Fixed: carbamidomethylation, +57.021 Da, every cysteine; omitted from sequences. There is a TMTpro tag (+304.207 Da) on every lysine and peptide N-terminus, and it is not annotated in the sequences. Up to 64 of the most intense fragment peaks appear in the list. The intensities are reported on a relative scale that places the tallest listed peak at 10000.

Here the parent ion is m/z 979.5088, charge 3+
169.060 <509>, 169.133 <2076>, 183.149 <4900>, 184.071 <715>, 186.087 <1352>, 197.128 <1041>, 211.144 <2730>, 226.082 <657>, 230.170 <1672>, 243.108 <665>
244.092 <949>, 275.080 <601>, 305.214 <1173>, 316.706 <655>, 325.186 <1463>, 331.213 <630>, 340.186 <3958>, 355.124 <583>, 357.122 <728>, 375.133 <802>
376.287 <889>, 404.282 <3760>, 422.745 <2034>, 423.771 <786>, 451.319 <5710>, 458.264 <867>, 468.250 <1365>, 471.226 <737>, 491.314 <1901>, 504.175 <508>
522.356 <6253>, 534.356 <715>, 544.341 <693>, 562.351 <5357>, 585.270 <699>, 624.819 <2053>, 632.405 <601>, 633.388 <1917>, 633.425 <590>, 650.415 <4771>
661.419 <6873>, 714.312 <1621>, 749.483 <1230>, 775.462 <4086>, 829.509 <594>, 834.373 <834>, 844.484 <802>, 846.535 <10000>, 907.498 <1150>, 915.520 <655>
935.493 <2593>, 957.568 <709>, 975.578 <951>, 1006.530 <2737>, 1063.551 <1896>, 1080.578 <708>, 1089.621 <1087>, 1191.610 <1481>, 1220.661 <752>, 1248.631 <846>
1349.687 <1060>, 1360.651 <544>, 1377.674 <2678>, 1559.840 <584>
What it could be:
1. VSAVNCAGQGEPIEMNEPVQAK | 99%
Elemental formula: C112[13C]14H208N30[15N]4O41S2 | Error: +0.6 ppm | Share of listed intensity explained: 88% | Bond coverage: 19 of 21 | From protein: Titin (TTN, Q8WZ42) | Taxon: Homo sapiens | Neutral mass: 2935.505 Da
Peak identities: internal PV-CO (169.133); internal PI-CO (183.149); internal GQ (186.087); internal PV (197.128); internal PI (211.144); internal NE-H2O (226.082); internal GQG (243.108); internal NE (244.092); internal NC (275.080); intact tag (305.214); internal PVQ (325.186); internal EPI (340.186); internal EMN-H2O (357.122); internal EMN (375.133); a_1 (376.287); b_1 (404.282); y_5++ (423.771); y_1 (451.319); internal PIEM (471.226); b_2 (491.314); internal EMNE (504.175); y_2 (522.356); a_3 (534.356); b_3-H2O (544.341); b_3 (562.351); internal PIEMN (585.270); y_3-H2O (632.405); y_3-NH3 (633.388); a_4 (633.425); y_3 (650.415); b_4 (661.419); internal PIEMNE (714.312); y_4 (749.483); b_5 (775.462); y_5-NH3 (829.509); y_5 (846.535); a_6 (907.498); b_6 (935.493); y_6-H2O (957.568); y_6 (975.578); b_7 (1006.530); b_8 (1063.551); y_7 (1089.621); b_9 (1191.610); y_8 (1220.661); b_10 (1248.631); a_11 (1349.687); b_11-NH3 (1360.651); b_11 (1377.674); y_11 (1559.840)

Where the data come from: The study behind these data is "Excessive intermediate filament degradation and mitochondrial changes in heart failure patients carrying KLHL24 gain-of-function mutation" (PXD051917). The sample was prepared from Homo sapiens. Proteins were digested with trypsin. The mass spectrometer used was Orbitrap Exploris 480, with HCD as the fragmentation method.